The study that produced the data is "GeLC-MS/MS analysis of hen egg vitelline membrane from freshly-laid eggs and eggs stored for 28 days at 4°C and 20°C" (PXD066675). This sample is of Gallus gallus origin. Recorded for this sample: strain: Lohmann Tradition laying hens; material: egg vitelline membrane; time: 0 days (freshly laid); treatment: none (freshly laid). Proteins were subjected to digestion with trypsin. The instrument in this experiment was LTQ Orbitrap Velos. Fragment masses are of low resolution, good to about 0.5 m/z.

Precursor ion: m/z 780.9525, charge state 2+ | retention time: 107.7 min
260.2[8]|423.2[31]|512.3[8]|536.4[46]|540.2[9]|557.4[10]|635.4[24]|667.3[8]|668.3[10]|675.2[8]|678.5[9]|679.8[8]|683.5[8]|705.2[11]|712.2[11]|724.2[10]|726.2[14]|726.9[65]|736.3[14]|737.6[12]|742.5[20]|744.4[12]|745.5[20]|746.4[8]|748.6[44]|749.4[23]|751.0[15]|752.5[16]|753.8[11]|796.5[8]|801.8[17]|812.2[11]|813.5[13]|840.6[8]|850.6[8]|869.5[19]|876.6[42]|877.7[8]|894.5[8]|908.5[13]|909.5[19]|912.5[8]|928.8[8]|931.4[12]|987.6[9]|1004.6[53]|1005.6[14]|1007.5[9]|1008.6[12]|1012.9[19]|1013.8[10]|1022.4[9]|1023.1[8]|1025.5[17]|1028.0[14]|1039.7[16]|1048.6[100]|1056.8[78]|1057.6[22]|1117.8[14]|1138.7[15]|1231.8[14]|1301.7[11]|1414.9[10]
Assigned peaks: 260.2 -> y2; 423.2 -> y3; 536.4 -> y4; 557.4 -> b5; 635.4 -> y5; 667.3 -> b6-H2O; 668.3 -> b6-NH3; 748.6 -> y6; 749.4 -> y6 isotope; 796.5 -> b7-NH3; 813.5 -> b7; 876.6 -> y7; 877.7 -> y7 isotope; 908.5 -> b8-H2O; 909.5 -> b8-NH3; 987.6 -> y8-NH3; 1004.6 -> y8; 1005.6 -> y8 isotope; 1007.5 -> b9-H2O; 1008.6 -> b9-NH3; 1025.5 -> b9; 1117.8 -> y9; 1138.7 -> b10; 1231.8 -> y10; 1301.7 -> b11; 1414.9 -> b12
Peptide matches:
1) LSENLQQLVLYIK	high
Molecular formula: C72H121N17O21; Calculated mass: 1559.8923 Da; Backbone bonds with an ion: 10 of 12; Protein match: Apolipoprotein B (APOB, P11682); Position in protein: 167-179; Neutral mass: 1559.890 Da